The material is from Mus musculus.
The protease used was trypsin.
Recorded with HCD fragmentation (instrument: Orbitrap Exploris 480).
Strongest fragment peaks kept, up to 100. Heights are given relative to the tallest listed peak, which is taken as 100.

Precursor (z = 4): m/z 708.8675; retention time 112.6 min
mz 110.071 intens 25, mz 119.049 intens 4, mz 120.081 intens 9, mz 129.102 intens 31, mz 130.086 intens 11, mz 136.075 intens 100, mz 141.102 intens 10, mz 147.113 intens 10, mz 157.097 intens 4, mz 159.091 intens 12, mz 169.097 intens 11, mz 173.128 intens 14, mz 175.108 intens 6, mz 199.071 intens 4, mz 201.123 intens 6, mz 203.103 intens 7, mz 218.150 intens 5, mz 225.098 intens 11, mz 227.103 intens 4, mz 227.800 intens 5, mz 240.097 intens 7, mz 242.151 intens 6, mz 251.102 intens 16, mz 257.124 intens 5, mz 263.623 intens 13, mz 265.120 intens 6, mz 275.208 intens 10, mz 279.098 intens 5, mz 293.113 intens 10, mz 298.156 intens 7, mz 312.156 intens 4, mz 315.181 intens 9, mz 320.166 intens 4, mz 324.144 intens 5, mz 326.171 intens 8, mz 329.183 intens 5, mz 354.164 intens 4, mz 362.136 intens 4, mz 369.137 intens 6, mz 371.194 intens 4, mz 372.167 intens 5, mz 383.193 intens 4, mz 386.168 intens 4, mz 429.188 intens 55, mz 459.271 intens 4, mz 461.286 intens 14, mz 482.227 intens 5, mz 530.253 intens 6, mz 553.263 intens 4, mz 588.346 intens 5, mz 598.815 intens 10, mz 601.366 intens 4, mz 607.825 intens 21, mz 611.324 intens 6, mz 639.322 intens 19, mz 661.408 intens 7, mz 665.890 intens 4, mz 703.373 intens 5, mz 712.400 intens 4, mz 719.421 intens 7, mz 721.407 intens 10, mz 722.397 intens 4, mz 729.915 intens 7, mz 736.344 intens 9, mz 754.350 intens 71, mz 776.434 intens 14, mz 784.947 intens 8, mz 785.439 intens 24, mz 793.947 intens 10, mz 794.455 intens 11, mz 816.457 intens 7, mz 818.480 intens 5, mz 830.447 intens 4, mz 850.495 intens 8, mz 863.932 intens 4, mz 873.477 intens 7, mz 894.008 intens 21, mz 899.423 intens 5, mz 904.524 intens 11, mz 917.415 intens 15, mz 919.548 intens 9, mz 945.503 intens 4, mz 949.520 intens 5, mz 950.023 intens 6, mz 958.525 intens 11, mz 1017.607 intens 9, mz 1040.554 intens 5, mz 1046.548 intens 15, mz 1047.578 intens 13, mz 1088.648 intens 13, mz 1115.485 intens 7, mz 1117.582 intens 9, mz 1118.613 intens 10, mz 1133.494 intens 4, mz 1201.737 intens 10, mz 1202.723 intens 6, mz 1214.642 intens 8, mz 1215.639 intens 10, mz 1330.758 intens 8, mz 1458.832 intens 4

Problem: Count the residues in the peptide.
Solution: Number of residues: 24.

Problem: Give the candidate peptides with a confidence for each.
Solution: HSFGPLDYESLQQELALKDTVWKK (confident, 99%)

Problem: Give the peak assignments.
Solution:
ion	m/z
imm H	110.071
imm F	120.081
y1-H2O	129.102
y1-NH3	130.086
imm Y	136.075
y1	147.113
imm W	159.091
internal-SL-CO	173.128
internal-SL	201.123
b2	225.098
internal-LQ	242.151
internal-DY-CO	251.102
internal-QQ	257.124
b5^2	263.623
internal-YE-CO	265.120
y2	275.208
internal-DY	279.098
internal-YE	293.113
internal-WK	315.181
b6^2	320.166
internal-PLD	326.171
internal-SLQ	329.183
internal-QEL	371.194
b3	372.167
internal-GPLD	383.193
internal-QQE	386.168
b4	429.188
y3	461.286
y10^2	601.366
b6	639.322
y5	661.408
y11^2	665.890
y12-NH3^2	721.407
y12^2	729.915
b7-H2O	736.344
b7	754.350
y6	776.434
y13-H2O^2	784.947
y13-NH3^2	785.439
y13^2	793.947
y13^2+i	794.455
y14^2	850.495
y15^2	894.008
b16-H2O^2	899.423
y7	904.524
b8	917.415
y16-H2O^2	949.520
y16-NH3^2	950.023
y16^2	958.525
y8	1017.607
y9	1088.648
b10-H2O	1115.485
b10	1133.494
y10	1201.737
y11	1330.758
y12	1458.832

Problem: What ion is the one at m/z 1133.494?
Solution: Ion b10 is the peak at m/z 1133.494: the first 10 residues (HSFGPLDYES), charge 1+.

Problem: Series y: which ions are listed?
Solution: y1, y2, y3, y5, y6, y7, y8, y9, y10, y11, y12, y13, y14, y15 and y16.

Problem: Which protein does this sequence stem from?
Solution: Isoform 2 of Glutaminase kidney isoform, mitochondrial (Gls, D3Z7P3-2), residues 556 to 579.